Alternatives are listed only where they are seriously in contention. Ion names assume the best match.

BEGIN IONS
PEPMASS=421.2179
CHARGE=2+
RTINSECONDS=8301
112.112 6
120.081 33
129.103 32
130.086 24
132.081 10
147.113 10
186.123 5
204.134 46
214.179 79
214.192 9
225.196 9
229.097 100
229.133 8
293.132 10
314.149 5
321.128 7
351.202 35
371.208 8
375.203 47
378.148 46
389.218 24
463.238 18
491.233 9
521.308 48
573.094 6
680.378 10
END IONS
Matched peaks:
147.113 y1 +K
204.134 y2 +G
351.202 y3 +F
521.308 y5 +GL
321.128 b2 +[Acetyl]-MF
378.148 b3 +G
491.233 b4 +L
129.103 y1-18
130.086 y1-17
186.123 y2-18
293.132 a2
463.238 a4
375.203 internal-GLFG
120.081 immonium F
Peptide candidates:
1. [Acetyl]-MFGLFGK, probability 0.99
Modifications: acetylation on the N-terminus; Precursor error: +1.0 ppm; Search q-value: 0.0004; From protein: Hydroxylamine reductase (hcp, B9LA15); Residues: 1-7; Residues whose order the peaks leave open: M1-F2

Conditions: Species of origin: Nautilia sp. PV-1. Sample conditions: strain: PV-1; material: cells; genome: NZ_CP026530. Proteolytic enzyme: trypsin. Instrument: Q Exactive HF.